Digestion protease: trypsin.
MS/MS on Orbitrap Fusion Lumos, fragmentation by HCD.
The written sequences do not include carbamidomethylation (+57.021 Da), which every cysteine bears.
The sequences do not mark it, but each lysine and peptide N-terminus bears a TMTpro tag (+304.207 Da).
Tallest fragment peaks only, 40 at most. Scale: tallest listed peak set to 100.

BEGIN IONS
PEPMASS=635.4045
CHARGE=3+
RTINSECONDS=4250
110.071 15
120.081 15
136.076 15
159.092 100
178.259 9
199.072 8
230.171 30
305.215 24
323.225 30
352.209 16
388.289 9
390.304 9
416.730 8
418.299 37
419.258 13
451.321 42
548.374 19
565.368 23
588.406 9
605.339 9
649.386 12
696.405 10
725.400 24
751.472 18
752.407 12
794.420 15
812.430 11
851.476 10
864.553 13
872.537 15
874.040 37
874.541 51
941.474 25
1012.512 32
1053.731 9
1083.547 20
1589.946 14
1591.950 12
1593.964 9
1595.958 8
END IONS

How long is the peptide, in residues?
Residue count: 8.

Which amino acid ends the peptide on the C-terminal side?
Residue: lysine (K).

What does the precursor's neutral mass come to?
With 1.00728 as the proton mass, (m/z − 1.00728) × 3 = 1903.192 Da.

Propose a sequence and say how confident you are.
  NWFVGLKK (prob. 99%)

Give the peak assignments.
* 451.321 = y1
* 1053.731 = y4
* 419.258 = b1
* 605.339 = b2
* 752.407 = b3
* 851.476 = b4
* 120.081 = imm. F
* 159.092 = imm. W
* 305.215 = whole tag

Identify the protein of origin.
Fibroblast growth factor 1 (Fgf1, P61148), residues 121 to 128 (not unique: other genes encoding it, 1).

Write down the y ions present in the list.
y1 and y4.

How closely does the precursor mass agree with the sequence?
The error is +2.7 ppm, given a calculated m/z of 635.4028.